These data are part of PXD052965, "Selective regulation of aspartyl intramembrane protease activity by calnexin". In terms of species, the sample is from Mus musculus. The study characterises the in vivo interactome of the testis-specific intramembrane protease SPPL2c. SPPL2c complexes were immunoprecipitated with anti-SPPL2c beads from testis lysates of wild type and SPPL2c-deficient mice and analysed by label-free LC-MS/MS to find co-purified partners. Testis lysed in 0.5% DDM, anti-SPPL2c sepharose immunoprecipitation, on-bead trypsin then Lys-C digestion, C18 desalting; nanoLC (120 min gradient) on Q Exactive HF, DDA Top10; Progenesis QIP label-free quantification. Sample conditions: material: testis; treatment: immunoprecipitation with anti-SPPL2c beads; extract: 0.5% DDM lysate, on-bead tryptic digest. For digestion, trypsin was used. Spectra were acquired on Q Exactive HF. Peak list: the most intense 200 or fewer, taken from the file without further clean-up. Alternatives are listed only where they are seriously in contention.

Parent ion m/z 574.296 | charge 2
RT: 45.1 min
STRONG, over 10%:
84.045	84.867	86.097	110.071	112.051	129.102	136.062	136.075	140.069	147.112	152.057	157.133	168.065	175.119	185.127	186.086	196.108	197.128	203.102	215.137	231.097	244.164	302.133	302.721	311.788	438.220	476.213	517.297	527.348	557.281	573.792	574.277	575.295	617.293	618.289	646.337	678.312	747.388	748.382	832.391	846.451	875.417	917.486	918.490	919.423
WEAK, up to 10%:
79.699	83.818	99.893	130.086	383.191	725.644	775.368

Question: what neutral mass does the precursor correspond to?
The expression (m/z − 1.00728) × 2 evaluates to 1146.577 Da.

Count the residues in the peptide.
The peptide has 10 residues.

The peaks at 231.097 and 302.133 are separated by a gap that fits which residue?
The gap amounts to 71.036; the matching residue is alanine (A) at residue mass 71.037.

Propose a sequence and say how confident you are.
1. TEAVTEIQEK (near certain)

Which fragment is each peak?
immonium E-18 (84.045), immonium L/I (86.097), y1-18 (129.102), y1-17 (130.086), y1 (147.112), a2 (203.102), b2 (231.097), b3 (302.133), b4-18 (383.191), y4 (517.297), y5 (646.337), y6 (747.388), y6 M+1 (748.382), y7 (846.451), y8 (917.486), y8 M+1 (918.490)

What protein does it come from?
Nucleolar RNA helicase 2 (Ddx21, Q9JIK5), residues 759 to 768.